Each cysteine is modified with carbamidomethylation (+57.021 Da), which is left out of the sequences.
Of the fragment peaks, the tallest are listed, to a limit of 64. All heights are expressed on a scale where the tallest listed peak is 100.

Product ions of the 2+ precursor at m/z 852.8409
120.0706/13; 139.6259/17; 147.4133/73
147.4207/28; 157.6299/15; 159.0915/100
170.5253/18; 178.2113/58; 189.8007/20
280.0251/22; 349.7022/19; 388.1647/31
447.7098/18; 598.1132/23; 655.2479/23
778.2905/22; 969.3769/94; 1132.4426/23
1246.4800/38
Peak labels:
655.2479 → y5
969.3769 → y8
1132.4426 → y9
1246.4800 → y10
388.1647 → b3
159.0915 → imm. W
Proposed sequence: NSWANYGQECTSCK
Match probability: 90%
Modified residues: only the fixed ones
Molecular formula: C69H101N21O26S2
Monoisotopic mass: 1703.6668 Da
Backbone bonds with an ion: 5 of 13
Source protein: Zinc finger CCHC domain-containing protein 24-like (LOC113497484, A0A7E5VWZ5)
Protein's organism: Trichoplusia ni
Residues the ladder does not order: N1-W3, G7-E9, C10-K14

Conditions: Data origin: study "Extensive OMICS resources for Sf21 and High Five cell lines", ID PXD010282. Species listed for the study: Spodoptera frugiperda and Trichoplusia ni. Sample details: strain: High Five; material: cells; extract: tryptic peptides, high pH reversed-phase prefractionated; method: MaxQuant Andromeda peak list, HCD FTMS. Protein cleavage by trypsin. These are deconvoluted peaks, so an ion of higher charge, the precursor included, can appear at its 1+ m/z.